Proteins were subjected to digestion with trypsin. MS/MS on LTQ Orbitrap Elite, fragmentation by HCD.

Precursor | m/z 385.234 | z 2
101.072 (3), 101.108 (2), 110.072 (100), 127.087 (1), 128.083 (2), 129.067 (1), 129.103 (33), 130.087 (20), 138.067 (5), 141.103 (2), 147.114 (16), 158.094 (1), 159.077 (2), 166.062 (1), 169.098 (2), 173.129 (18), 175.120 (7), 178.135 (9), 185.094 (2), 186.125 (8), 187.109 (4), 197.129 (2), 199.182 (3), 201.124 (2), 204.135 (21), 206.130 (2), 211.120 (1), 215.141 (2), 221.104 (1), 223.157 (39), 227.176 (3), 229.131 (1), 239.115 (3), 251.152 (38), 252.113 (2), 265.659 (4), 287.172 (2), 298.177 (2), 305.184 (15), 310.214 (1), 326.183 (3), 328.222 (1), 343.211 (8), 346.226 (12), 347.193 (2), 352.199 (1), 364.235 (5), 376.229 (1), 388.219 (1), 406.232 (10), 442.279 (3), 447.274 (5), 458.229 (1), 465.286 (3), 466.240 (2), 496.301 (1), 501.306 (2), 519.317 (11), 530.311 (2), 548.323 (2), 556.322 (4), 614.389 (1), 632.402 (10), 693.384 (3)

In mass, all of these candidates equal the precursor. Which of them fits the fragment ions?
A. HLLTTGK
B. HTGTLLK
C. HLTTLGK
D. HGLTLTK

Chosen: A (HLLTTGK). b and y ions matched in the spectrum: 9 for A, 3 for B, 6 for C and 2 for D.

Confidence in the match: 0.99
Matched peaks: H immonium at 110.07, a2 at 223.16, b2 at 251.15, y1-H2O at 129.10, y2 at 204.14, y1-NH3 at 130.09, y1 at 147.11, y3 at 305.18, b3-H2O at 346.23, y5 at 519.32, y6 at 632.40, y4 at 406.23, y2-H2O at 186.13, b4-H2O at 447.27, b3 at 364.24, y2-NH3 at 187.11, internal LL-CO at 199.18, internal LL at 227.18, b4 at 465.29, y5-H2O at 501.31, y3-H2O at 287.17, b5-H2O at 548.32, internal LT at 215.14, internal LT-H2O at 197.13, internal TG at 159.08, K immonium at 101.11, y6-H2O at 614.39, y4-H2O at 388.22, internal LLT-H2O at 310.21, prec-H2O^2+ at 376.23, internal LLT at 328.22
Likely interfering peptide: SLQQHNVPAR/3 at m/z 383.88, with y1 at 175.12, b2 at 201.12, y3 at 343.21, y4 at 442.28, y5 at 556.32, y6 at 693.38